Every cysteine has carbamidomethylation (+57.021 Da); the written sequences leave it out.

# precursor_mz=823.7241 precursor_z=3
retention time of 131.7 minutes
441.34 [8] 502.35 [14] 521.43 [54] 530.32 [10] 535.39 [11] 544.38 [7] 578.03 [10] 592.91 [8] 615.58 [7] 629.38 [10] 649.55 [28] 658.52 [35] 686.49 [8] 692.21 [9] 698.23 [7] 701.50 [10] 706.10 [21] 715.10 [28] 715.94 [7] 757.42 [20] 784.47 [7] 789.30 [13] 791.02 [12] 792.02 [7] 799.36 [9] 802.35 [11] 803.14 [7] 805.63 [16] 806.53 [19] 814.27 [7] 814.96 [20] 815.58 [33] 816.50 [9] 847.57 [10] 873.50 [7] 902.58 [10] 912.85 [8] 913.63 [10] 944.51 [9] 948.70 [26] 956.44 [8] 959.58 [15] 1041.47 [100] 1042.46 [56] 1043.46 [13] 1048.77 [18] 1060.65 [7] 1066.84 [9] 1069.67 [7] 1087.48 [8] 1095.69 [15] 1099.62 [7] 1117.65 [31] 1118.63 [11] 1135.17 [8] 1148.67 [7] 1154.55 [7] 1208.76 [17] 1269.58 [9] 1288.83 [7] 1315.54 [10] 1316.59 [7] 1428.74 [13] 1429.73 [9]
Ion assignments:
ion	m/z
y8	1041.47
y8 isotope	1042.46
y8++	521.43
b12++	658.52
y6	815.58
b12-H2O++	649.55
b13++	715.10
b13-H2O++	706.10
b13	1428.74
b10-H2O++	535.39
b16-H2O++	847.57
y4	629.38
b12	1315.54
y9++	578.03
b13 isotope	1429.73
y13++	799.36
y11++	692.21
y6 isotope	816.50
y10	1269.58
b19++	1066.84
y7	944.51
b9-H2O	956.44
b10	1087.48
b8	873.50
y9	1154.55
b10++	544.38
b12 isotope	1316.59
Shortlist: {"SSHDGEFLTIIDLPEGEYQYR": "90%"}
Mods: none
Formula: C110H161N27O38
Monoisotopic mass: 2468.1496 Da
Order taken from the database: S1-L8, T9-I10, G16-E17, Y18-Q19, Y20-R21

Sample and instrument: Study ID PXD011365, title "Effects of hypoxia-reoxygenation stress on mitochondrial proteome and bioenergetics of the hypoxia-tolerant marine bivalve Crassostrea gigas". The sample comes from Magallana gigas. Sample conditions: material: gill mitochondria; extract: phosphoprotein-enriched mitochondrial proteins. The peptides result from digestion with trypsin. The peptide ions were fragmented by CID. MS2 resolution: low (0.5 m/z tolerance).